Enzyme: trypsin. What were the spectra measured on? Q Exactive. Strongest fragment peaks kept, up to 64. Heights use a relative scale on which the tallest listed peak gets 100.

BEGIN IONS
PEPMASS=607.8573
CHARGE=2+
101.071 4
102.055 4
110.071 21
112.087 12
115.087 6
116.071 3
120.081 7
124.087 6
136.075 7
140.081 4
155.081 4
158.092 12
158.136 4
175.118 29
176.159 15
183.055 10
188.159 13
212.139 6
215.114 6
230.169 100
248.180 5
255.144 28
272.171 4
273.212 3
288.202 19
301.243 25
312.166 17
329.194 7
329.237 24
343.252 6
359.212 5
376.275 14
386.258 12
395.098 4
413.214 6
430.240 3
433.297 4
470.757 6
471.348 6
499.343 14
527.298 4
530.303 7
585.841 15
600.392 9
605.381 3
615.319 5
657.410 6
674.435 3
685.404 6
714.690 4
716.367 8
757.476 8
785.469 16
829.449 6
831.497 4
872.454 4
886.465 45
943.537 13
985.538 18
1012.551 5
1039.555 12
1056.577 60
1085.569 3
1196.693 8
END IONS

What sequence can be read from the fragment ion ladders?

The precursor ion (m/z 607.8573, charge 2+) has a neutral mass of 1213.700 Da.

y fragments, read from the C-terminus, starting with one water and one proton (19.018):
y1 175.118: +156.100 = R
y2 272.171: +97.053 = P
y3 329.194: +57.023 = G
y4 430.240: +101.046 = T
y6 615.319: +185.079 = a gap that could be A + N, or G + Q
y7 716.367: +101.048 = T
y8 829.449: +113.082 = L/I
y9 886.465: +57.016 = G
Spacing between the final y ion and MH+: 328.24 = V with the terminal +229.16

The b ladder begins at 1.007 (a proton) and is read from the N-terminus:
b1 329.237: +328.230 = V with the terminal +229.16
b2 386.258: +57.021 = G
b3 499.343: +113.085 = L/I
b4 600.392: +101.049 = T
b5 657.410: +57.018 = G
b6 785.469: +128.059 = Q
b8 943.537: +158.068 = a gap that could be A + S, or G + T
From: last b ion; to: whole peptide (MH+ - H2O); difference: 253.16 = a gap that could be P + R

Sequence matched: (tmt)-VGLTGQTGPR (theoretical mass 1213.698 Da). Telling L from I takes more than these masses.

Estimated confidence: near certain, 99%
Annotation:
230.169  whole tag
886.465  y9
175.118  y1
255.144  y2-17
301.243  a1
329.237  b1
312.166  y3-17
785.469  b6
499.343  b3
943.537  b8
112.087  immonium R-17
158.092  y1-17
386.258  b2
600.392  b4
716.367  y7
757.476  a6
329.194  y3
413.214  y4-17
657.410  b5
471.348  a3
829.449  y8
615.319  y6
101.071  immonium Q
272.171  y2
430.240  y4